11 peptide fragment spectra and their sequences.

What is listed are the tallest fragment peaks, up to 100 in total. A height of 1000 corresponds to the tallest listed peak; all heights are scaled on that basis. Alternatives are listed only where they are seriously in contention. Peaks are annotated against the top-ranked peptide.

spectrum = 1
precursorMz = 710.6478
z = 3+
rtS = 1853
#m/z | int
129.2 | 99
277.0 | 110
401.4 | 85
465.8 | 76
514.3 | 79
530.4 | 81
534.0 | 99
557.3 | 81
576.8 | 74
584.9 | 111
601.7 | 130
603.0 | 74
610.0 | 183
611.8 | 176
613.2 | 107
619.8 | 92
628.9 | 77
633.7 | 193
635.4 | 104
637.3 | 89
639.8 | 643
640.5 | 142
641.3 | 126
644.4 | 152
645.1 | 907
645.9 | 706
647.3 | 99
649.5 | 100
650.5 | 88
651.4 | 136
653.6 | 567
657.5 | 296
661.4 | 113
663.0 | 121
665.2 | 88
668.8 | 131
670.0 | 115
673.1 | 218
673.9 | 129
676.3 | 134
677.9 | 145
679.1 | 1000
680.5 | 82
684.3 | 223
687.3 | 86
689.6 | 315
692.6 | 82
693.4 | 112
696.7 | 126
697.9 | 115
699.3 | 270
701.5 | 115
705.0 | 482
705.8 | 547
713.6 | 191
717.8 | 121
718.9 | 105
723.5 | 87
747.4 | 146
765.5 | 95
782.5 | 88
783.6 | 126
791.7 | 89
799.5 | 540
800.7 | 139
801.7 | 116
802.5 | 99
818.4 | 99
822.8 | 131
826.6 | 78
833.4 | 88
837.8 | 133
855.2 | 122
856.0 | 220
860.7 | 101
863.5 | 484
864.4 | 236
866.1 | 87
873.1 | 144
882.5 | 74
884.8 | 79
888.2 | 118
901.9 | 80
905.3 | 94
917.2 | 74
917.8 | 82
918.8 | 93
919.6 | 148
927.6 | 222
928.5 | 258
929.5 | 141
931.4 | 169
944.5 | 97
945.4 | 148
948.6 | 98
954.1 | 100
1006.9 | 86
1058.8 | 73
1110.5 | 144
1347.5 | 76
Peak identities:
514.3	y(4)
610.0	y(11)²⁺
653.6	y(12)²⁺ +S
717.8	y(13)²⁺ +E
799.5	y(14)²⁺ +Y
863.5	y(15)²⁺ +Q
927.6	y(16)²⁺ +Q
277.0	b(2) +M[+15.9949]E
680.5	b(12)²⁺
705.0	precursor-H2O³⁺
Call: M[+15.9949]EQQYESSSDGTEKLPER
Assignment confidence: fairly confident
Precursor mass error: -0.2 ppm
Matched intensity: 17%
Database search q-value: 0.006
Protein: Transcriptional regulator ATRX (ATRX, P46100)
Taxon: Homo sapiens
Order not shown by the fragments: M1-E2, S8-T12, E13-K14, L15-R18

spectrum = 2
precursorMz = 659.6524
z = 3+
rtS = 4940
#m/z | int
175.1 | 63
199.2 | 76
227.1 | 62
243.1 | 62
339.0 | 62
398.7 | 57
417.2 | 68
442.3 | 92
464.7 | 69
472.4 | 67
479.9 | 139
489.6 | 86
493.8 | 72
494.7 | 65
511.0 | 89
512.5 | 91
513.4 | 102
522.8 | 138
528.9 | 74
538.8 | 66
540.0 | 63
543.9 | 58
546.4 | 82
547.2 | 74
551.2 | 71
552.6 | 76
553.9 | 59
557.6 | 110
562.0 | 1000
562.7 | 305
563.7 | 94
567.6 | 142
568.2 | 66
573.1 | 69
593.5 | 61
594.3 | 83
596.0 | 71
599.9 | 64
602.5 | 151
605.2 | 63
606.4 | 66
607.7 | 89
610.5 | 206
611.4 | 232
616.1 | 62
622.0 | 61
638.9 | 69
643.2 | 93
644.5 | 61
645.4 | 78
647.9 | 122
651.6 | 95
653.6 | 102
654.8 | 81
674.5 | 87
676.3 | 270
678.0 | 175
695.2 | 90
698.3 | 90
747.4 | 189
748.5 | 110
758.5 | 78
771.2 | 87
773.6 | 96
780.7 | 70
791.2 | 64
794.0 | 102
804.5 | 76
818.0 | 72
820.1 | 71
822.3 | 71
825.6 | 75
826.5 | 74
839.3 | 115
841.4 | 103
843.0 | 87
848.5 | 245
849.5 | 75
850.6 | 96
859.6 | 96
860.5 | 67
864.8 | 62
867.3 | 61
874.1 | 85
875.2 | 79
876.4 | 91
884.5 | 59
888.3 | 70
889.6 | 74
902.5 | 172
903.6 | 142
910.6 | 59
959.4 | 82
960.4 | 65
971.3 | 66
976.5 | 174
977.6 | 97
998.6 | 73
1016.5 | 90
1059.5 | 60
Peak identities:
175.1	y(1) +R
676.3	y(6)
747.4	y(7) +A
848.5	y(8) +T
976.5	y(9) +Q
602.5	y(11)²⁺ +QV
243.1	b(2) +IE
417.2	b(4) +SS
645.4	b(6) +ID
902.5	b(8) +EQ
651.6	b(12)²⁺
472.4	y(4)-H2O
479.9	y(9)-H2O²⁺
884.5	b(8)-H2O
678.0	b(13)-H2O²⁺
748.5	y(7) iso1
849.5	y(8) iso1
977.6	y(9) iso1
Call: IESSIDEQVQTAADDSLR
Assignment confidence: confident
Precursor mass error: +1.0 ppm
Matched intensity: 22%
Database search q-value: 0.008
Protein: Centrosome-associated protein 350 (CEP350, Q5VT06)
Taxon: Homo sapiens
Order not shown by the fragments: I1-E2, I5-D6, A13-L17

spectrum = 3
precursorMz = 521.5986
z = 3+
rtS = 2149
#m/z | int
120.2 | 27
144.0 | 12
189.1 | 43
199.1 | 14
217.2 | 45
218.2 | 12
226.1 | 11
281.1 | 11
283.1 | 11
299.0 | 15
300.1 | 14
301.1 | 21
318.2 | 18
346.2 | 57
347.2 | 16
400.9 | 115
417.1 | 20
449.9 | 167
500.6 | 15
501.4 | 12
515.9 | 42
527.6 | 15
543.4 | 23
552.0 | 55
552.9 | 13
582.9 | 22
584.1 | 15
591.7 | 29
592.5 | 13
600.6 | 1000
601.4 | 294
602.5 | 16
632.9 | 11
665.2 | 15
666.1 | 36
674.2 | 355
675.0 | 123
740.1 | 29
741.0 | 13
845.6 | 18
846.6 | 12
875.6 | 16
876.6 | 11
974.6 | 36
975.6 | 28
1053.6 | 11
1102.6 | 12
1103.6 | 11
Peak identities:
974.6	y(9)
552.0	y(10)²⁺ +Q
600.6	y(11)²⁺ +P
400.9	y(11)³⁺
674.2	y(12)²⁺ +F
449.9	y(12)³⁺
217.2	b(2) +DT
346.2	b(3)-H2O
189.1	a(2)
515.9	precursor-H2O³⁺
120.2	imm(F)
975.6	y(9) iso1
Call: DTFPQETSRPSVAK
Assignment confidence: confident
Precursor mass error: +0.2 ppm
Matched intensity: 67%
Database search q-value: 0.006
Protein: Protein moonraker (KIAA0753, Q2KHM9)
Taxon: Homo sapiens
Order not shown by the fragments: D1-T2, E6-K14

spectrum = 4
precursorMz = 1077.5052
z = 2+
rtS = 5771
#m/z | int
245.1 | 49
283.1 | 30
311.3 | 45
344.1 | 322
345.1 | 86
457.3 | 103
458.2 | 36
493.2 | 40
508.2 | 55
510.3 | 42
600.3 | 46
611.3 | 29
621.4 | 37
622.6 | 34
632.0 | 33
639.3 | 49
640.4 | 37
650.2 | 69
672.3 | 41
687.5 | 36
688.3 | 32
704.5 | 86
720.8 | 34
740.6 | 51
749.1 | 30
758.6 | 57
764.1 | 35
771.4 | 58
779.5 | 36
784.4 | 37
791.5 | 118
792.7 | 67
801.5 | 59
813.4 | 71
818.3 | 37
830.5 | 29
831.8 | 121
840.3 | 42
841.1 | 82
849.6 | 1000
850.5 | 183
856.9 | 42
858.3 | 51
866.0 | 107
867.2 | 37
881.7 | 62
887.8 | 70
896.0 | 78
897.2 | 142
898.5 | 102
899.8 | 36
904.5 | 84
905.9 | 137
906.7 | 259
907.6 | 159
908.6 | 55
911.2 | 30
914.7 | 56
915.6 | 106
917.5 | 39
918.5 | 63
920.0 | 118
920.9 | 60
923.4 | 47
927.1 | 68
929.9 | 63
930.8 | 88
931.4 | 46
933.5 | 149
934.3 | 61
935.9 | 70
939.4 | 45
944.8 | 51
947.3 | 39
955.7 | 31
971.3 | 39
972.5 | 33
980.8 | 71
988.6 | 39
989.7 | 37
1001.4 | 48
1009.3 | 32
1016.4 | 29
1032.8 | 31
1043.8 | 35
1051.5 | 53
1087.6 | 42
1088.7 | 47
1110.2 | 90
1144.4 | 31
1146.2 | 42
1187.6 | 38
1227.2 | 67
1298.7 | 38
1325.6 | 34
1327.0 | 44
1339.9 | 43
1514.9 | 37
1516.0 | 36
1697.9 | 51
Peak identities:
704.5	y(6)
791.5	y(7) +S
904.5	y(8) +L
1051.5	y(9) +F
1325.6	y(11) +C[+57.0215]N
1697.9	y(15)
849.6	y(15)²⁺
905.9	y(16)²⁺ +L
245.1	b(2) +DE
344.1	b(3) +V
457.3	b(4) +L
897.2	y(16)-H2O²⁺
458.2	b(4) iso1
Call: DEVLPSSTC[+57.0215]NFLSETNNVK
Assignment confidence: confident
Precursor mass error: +0.5 ppm
Matched intensity: 31%
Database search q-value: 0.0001
Protein: PH-interacting protein (PHIP, Q8WWQ0)
Taxon: Homo sapiens
Order not shown by the fragments: D1-E2, P5-T8, C9-N10, E14-K19

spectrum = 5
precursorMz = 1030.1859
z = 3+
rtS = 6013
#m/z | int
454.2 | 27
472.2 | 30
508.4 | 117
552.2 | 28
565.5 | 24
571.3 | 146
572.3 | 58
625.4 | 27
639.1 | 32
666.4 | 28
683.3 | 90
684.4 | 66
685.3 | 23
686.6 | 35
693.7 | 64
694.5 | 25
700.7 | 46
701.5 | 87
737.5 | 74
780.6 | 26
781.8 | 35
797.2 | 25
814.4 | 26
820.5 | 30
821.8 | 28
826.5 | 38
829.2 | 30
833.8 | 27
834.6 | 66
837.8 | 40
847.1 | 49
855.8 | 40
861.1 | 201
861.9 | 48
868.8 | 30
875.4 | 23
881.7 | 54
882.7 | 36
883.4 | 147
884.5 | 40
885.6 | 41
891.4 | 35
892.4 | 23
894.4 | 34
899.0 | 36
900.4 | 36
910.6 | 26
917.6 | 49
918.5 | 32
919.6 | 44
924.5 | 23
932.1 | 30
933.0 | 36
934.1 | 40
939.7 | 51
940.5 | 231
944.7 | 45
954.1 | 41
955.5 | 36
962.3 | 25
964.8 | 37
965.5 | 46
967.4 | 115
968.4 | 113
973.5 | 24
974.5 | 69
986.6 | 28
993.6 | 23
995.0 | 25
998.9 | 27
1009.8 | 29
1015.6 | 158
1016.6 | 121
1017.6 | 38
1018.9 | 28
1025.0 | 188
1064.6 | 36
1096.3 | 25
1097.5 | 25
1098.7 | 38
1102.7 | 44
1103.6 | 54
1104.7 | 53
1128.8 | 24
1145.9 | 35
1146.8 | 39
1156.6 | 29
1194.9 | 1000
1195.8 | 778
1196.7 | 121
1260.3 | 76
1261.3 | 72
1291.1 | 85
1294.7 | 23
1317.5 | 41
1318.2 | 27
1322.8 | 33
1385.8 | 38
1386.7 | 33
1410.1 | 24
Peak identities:
1015.6	y(9)
508.4	y(9)²⁺
1102.7	y(10) +S
1385.8	y(13) +PSV
967.4	y(18)²⁺
1194.9	y(22)²⁺
701.5	b(7)
1156.6	b(11)
683.3	b(7)-H2O
1016.6	y(9) iso1
1386.7	y(13) iso1
Call: LGTPSNMPPNFPYISSPSVSPPTPEPLHK
Assignment confidence: fairly confident
Precursor mass error: -0.5 ppm
Matched intensity: 27%
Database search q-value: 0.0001
Protein: Transcription initiation factor TFIID subunit 3 (TAF3, Q5VWG9)
Taxon: Homo sapiens
Order not shown by the fragments: L1-M7, P8-F11, P12-S16, P17-V19, P21-K29

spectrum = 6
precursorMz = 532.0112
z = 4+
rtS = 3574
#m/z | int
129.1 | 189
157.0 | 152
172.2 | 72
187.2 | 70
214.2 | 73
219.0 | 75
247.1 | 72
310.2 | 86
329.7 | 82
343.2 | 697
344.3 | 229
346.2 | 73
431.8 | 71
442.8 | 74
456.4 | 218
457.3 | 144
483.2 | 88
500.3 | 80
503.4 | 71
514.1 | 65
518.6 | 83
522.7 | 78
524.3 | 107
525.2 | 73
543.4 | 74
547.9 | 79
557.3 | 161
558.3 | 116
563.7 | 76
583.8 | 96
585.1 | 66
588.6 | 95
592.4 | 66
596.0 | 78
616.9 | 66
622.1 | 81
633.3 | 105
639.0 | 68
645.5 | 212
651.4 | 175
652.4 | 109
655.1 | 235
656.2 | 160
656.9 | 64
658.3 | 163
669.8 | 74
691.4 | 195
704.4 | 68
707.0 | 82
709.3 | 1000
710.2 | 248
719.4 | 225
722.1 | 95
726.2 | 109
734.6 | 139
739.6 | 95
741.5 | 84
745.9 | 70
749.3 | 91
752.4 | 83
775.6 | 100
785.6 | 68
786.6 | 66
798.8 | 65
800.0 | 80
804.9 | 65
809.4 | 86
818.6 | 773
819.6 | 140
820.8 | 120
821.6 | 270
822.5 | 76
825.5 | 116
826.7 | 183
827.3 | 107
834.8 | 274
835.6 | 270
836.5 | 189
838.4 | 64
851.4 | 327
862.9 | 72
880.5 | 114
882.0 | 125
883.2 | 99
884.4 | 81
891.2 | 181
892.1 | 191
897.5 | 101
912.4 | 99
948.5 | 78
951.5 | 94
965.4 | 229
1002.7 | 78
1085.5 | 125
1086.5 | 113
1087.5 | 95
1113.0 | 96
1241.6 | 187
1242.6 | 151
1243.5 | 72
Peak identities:
343.2	y(3) +PAR
172.2	y(3)²⁺
456.4	y(4) +L
557.3	y(5) +T
658.3	y(6) +T
329.7	y(6)²⁺
442.8	y(8)²⁺ +PE
157.0	b(2) +GV
1241.6	b(11)
669.8	b(12)²⁺ +P
734.6	b(13)²⁺ +E
892.1	b(16)²⁺ +TTL
129.1	a(2)
1242.6	b(11) iso1
Call: GVSTLC[+57.0215]EEHVEPETTLPAR
Assignment confidence: confident
Precursor mass error: -0.0 ppm
Matched intensity: 18%
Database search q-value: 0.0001
Protein: Lysine-rich nucleolar protein 1 (KNOP1, Q1ED39)
Taxon: Homo sapiens
Order not shown by the fragments: G1-V2, S3-E11, P17-R19

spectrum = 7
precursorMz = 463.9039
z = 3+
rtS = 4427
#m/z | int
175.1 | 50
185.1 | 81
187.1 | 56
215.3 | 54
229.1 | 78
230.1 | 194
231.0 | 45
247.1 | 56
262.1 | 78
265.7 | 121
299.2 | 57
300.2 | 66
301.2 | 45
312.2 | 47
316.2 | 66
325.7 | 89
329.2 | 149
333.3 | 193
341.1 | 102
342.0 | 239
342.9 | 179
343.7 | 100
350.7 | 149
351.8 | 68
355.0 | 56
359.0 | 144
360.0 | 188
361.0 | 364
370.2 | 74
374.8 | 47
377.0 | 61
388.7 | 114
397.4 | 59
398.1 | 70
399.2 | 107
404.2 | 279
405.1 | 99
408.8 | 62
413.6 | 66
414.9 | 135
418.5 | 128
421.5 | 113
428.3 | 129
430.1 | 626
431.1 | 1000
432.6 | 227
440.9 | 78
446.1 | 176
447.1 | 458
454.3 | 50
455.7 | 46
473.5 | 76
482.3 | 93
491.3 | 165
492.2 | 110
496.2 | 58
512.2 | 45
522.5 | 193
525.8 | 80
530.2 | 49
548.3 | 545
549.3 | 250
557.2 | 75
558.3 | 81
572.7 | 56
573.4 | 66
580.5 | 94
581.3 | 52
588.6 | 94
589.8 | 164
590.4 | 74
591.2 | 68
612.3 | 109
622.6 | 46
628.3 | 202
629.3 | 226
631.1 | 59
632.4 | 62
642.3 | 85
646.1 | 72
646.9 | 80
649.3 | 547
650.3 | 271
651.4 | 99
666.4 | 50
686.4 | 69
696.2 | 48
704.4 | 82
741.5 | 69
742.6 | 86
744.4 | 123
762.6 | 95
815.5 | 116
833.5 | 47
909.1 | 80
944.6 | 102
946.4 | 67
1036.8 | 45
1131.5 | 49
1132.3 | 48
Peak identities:
175.1	y(1) +R
262.1	y(2) +S
333.3	y(3) +A
404.2	y(4) +A
491.3	y(5) +S
548.3	y(6) +G
649.3	y(7) +T
762.6	y(8) +L
833.5	y(9) +A
230.1	b(2) +ND
329.2	b(3) +V
428.3	b(4) +V
557.2	b(5) +E
628.3	b(6) +A
741.5	b(7) +L
744.4	y(8)-H2O
815.5	y(9)-H2O
522.5	y(11)-H2O²⁺
312.2	b(3)-NH3
405.1	y(4) iso1
549.3	y(6) iso1
650.3	y(7) iso1
Call: NDVVEALTGSAASR
Assignment confidence: confident
Precursor mass error: +0.2 ppm
Matched intensity: 30%
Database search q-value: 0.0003
Protein: Centriole and centriolar satellite protein OFD1 (OFD1, O75665)
Taxon: Homo sapiens
Order not shown by the fragments: N1-D2

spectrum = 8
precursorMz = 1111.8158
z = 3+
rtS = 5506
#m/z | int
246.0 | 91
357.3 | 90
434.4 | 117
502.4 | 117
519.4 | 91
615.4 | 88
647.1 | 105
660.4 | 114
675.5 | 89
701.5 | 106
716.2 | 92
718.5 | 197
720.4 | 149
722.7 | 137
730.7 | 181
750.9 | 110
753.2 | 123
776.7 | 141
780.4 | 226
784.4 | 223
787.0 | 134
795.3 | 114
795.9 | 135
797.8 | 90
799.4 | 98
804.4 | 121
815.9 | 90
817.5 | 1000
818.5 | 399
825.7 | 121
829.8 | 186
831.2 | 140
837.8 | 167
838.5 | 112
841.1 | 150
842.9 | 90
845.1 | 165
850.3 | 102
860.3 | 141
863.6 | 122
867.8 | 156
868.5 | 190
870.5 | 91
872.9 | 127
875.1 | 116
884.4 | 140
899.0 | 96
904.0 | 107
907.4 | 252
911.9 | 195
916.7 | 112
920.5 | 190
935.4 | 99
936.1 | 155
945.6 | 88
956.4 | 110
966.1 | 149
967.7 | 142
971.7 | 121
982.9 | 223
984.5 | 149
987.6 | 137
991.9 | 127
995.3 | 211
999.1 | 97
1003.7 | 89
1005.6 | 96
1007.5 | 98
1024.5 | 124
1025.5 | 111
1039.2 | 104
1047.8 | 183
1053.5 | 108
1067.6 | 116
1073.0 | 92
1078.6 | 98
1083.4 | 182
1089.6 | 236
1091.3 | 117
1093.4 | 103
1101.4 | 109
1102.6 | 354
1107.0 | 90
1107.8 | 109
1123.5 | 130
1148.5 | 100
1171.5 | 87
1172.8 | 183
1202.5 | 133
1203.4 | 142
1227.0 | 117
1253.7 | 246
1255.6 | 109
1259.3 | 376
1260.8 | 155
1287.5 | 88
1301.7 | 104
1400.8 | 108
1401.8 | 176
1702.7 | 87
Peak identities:
502.4	y(4)
817.5	y(6) +WE
987.6	y(8) +GI
1172.8	y(10) +AN
1400.8	y(12) +NN
872.9	y(15)²⁺ +QNT
716.2	b(7)
795.9	b(15)²⁺
860.3	b(16)²⁺ +Q
967.7	b(18)²⁺ +NT
1301.7	b(12)-H2O
1259.3	y(22)²⁺ or b(24)²⁺
818.5	y(6) iso1
Call: LADDADDTPM[+15.9949]EESALQNTNNANGIWEEEPK
Assignment confidence: fairly confident
Precursor mass error: -0.2 ppm
Matched intensity: 21%
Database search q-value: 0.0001
Protein: DNA-directed RNA polymerase I subunit RPA43 (POLR1F, Q3B726)
Taxon: Homo sapiens
Order not shown by the fragments: L1-D7, T8-L15, N17-T18, A21-N22, G23-I24, W25-E26, E27-K30

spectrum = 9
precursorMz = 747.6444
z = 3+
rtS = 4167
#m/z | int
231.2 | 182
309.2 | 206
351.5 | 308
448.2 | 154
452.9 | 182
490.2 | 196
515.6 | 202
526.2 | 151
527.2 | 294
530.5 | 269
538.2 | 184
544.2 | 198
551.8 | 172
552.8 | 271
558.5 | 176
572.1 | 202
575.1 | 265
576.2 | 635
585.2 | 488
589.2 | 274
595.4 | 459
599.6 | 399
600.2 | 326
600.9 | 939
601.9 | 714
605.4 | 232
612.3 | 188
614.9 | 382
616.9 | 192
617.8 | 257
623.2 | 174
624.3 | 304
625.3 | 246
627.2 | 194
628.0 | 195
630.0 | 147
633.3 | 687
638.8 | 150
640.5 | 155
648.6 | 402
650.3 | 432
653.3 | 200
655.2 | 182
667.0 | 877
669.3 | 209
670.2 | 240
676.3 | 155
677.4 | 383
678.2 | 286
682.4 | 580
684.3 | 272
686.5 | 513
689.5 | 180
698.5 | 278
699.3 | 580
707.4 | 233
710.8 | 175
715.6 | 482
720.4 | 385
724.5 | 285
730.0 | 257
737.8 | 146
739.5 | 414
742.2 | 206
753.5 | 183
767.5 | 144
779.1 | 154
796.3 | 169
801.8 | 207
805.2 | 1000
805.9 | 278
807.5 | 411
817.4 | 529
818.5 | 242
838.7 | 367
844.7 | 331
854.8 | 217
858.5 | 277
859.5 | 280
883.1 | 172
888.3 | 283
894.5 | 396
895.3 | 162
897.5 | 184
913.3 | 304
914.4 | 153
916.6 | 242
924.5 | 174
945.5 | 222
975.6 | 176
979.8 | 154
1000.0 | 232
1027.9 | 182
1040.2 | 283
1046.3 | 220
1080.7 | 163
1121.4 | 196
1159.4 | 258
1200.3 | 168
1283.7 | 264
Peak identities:
720.4	y(8)
807.5	y(9) +S
894.5	y(10) +S
676.3	y(15)²⁺
231.2	b(2) +DD
617.8	b(12)²⁺
544.2	b(5)-H2O
633.3	b(6) or y(7)
805.2	y(17)²⁺ or b(16)²⁺
895.3	y(10) iso1
Call: DDESDAPC[+57.0215]SSLGLSSSGSGDAAR
Assignment confidence: fairly confident
Precursor mass error: -1.0 ppm
Matched intensity: 13%
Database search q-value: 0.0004
Protein: Isoform 3 of Ligand-dependent corepressor (LCOR, Q96JN0-3)
Taxon: Homo sapiens
Order not shown by the fragments: E3-C8, S9-G12, S16-R23

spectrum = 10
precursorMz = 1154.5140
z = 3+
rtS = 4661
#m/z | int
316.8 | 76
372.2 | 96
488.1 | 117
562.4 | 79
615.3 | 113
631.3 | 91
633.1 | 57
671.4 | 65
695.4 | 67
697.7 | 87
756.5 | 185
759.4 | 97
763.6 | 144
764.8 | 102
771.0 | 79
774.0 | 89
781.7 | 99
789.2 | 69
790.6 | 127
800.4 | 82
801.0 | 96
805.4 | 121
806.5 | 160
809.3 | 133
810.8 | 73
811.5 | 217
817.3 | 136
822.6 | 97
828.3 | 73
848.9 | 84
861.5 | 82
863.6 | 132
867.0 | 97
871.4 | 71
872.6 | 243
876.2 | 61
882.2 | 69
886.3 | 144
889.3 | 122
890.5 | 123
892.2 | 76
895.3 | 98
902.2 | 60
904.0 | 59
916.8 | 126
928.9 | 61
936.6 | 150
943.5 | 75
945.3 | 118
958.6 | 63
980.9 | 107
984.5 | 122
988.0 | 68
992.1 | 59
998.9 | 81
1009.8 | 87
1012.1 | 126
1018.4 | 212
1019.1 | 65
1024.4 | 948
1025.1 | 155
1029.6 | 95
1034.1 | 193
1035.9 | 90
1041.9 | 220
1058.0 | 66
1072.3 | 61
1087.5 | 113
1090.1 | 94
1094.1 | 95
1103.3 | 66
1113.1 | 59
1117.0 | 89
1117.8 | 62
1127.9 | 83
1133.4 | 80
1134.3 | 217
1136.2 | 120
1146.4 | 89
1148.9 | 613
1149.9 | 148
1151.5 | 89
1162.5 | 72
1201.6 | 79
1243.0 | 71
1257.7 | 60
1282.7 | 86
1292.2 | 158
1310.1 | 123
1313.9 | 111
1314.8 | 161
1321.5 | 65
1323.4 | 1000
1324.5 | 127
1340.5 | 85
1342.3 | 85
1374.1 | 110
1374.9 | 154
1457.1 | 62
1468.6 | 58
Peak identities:
372.2	y(3) +PKK
759.4	y(6) +EEE
945.3	y(7) +W
615.3	y(10)²⁺ +NGI
872.6	y(15)²⁺
936.6	y(16)²⁺ +Q
1323.4	y(23)²⁺
1374.1	y(24)²⁺ +T
817.3	b(8)
1024.4	b(19)²⁺
1282.7	y(11)-H2O
958.6	b(18)-H2O²⁺
1162.5	a(11)
1117.0	b(21)²⁺ or y(30)³⁺
1148.9	precursor-H2O³⁺
Call: LADDADDTPM[+15.9949]EESALQNTNNANGIWEEEPKK
Assignment confidence: fairly confident
Precursor mass error: -0.3 ppm
Matched intensity: 31%
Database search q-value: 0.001
Protein: DNA-directed RNA polymerase I subunit RPA43 (POLR1F, Q3B726)
Taxon: Homo sapiens
Order not shown by the fragments: L1-D7, P9-L15, N17-N19, N20-A21, N22-I24, P29-K31

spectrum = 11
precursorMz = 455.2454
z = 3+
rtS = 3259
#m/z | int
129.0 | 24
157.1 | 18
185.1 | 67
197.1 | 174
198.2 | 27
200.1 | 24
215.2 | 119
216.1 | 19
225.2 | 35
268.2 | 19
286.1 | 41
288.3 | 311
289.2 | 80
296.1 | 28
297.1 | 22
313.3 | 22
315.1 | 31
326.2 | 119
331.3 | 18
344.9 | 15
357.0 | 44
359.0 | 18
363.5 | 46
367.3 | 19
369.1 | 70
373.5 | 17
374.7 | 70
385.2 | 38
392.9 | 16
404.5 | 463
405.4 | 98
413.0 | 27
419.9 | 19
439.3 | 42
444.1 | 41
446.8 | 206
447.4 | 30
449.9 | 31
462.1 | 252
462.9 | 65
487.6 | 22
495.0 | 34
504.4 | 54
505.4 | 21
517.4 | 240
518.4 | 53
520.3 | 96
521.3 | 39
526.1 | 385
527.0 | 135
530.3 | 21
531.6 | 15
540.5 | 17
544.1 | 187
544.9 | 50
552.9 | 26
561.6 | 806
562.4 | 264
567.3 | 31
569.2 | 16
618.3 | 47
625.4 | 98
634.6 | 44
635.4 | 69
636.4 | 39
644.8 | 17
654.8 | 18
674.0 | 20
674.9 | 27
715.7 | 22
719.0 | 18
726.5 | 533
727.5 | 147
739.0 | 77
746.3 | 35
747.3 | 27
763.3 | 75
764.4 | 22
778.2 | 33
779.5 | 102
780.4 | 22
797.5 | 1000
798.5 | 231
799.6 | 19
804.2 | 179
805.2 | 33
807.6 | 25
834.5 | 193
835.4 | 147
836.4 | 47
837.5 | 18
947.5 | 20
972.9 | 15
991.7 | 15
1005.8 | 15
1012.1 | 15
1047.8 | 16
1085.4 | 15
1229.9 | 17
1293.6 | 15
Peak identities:
625.4	y(5)
462.1	y(8)²⁺ +NPS
526.1	y(9)²⁺ +K
618.3	y(11)²⁺ +AL
200.1	b(2) +KA
313.3	b(3) +L
517.4	y(9)-H2O²⁺
Call: KALKNPSEEYGK
Assignment confidence: fairly confident
Precursor mass error: +0.0 ppm
Matched intensity: 12%
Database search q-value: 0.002
Protein: DNA mismatch repair protein Mlh1 (MLH1, P40692)
Taxon: Homo sapiens
Order not shown by the fragments: N5-S7, E8-K12

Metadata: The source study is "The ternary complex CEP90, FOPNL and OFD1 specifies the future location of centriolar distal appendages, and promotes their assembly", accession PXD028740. organism=Homo sapiens. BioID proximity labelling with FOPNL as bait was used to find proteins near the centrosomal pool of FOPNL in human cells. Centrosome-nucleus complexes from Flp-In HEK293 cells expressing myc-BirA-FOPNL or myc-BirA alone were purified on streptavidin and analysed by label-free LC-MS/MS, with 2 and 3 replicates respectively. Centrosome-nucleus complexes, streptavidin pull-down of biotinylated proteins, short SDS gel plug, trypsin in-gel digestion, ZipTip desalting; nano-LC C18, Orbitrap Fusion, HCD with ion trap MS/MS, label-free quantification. Digestion enzyme: trypsin. Instrument and fragmentation method: Orbitrap Fusion, CID. The fragment scans are low resolution (about ±0.5 m/z).